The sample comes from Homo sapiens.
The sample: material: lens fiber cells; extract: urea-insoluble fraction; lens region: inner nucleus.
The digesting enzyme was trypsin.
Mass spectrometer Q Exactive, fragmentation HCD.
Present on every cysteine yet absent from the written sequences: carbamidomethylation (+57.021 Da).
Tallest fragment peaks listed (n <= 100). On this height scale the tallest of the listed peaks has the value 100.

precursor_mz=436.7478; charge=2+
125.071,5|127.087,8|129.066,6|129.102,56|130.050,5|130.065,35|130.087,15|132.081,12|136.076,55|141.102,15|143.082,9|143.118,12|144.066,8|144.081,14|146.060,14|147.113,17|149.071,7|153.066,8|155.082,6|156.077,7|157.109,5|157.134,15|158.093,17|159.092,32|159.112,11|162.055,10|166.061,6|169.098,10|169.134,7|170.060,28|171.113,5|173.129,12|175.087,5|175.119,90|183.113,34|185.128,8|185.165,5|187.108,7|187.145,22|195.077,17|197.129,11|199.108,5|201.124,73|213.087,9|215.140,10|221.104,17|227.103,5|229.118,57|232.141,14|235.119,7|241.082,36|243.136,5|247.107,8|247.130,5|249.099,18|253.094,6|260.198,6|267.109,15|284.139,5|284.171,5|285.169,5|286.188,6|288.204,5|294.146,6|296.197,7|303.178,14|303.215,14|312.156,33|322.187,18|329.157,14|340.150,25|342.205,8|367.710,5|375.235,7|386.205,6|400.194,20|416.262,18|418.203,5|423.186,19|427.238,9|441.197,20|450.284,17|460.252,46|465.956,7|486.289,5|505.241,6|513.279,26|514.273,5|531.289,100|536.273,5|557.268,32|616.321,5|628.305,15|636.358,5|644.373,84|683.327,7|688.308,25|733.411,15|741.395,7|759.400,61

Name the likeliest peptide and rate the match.
1. LDLAGRDL, probability 99%

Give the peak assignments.
ion	m/z
a2+	201.12
b2+	229.12
y2+	247.13
int(AGR)	285.17
int(GRD)	329.16
b3+	342.21
y3-NH3+	386.21
int(AGRD)	400.19
y4+	460.25
y5-H2O+	513.28
y5+	531.29
y6+	644.37
b7+	741.40
y7+	759.40

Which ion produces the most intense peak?
Identity of m/z 531.289: y5+ - the last 5 residues (AGRDL), charge 1+.

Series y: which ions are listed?
y2, y4, y5, y6 and y7.